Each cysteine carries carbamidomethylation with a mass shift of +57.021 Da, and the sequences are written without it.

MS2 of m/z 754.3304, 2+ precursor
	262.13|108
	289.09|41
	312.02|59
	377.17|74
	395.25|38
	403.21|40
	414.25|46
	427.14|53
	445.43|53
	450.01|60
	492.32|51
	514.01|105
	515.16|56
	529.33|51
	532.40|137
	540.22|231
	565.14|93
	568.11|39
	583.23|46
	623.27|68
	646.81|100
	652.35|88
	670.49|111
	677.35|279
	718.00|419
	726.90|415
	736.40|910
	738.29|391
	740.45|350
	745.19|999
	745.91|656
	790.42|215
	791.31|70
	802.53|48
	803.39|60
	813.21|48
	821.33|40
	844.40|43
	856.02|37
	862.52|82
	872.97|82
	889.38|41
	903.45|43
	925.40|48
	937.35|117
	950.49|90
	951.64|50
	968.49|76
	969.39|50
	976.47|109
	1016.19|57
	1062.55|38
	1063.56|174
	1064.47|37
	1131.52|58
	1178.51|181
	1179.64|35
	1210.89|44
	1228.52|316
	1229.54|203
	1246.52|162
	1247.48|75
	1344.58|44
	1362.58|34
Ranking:
  EGE(me)DSSVIHYDDK [0.45]
  E(me)GEDSSVIHYDDK [0.45]
Too few site-determining ions to place the modification firmly.
Source protein: Chromodomain-helicase-DNA-binding protein 4 (CHD4, Q14839) | Organism: Homo sapiens
Identified fragments (top candidate):
m/z 745.19: prec-H2O++
m/z 1228.52: b11-H2O
m/z 677.35: y5
m/z 540.22: y4
m/z 790.42: y6
m/z 1229.54: b11-H2O iso1
m/z 1178.51: y10
m/z 1063.56: y9
m/z 1246.52: b11
m/z 532.40: y9++
m/z 976.47: y8
m/z 262.13: y2
m/z 950.49: b9-H2O
m/z 652.35: y11-H2O++
m/z 968.49: b9
m/z 1247.48: b11 iso1
m/z 377.17: y3
m/z 791.31: y6 iso1
m/z 803.39: a8
m/z 312.02: b3-H2O
m/z 1131.52: b10
m/z 445.43: y7++
m/z 427.14: b4-H2O
m/z 951.64: b9-H2O iso1
m/z 969.39: b9 iso1
m/z 889.38: y7
m/z 1064.47: y9 iso1
m/z 1179.64: y10 iso1

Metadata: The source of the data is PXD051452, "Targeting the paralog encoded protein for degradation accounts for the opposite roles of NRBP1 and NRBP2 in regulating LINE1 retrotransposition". Organism: Homo sapiens. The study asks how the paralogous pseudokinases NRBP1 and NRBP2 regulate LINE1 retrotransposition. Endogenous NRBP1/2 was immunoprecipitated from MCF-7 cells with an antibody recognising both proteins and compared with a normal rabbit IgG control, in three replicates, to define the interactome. Protein digestion was performed with trypsin. Fragments were measured at unit resolution, so match them within 0.5 m/z.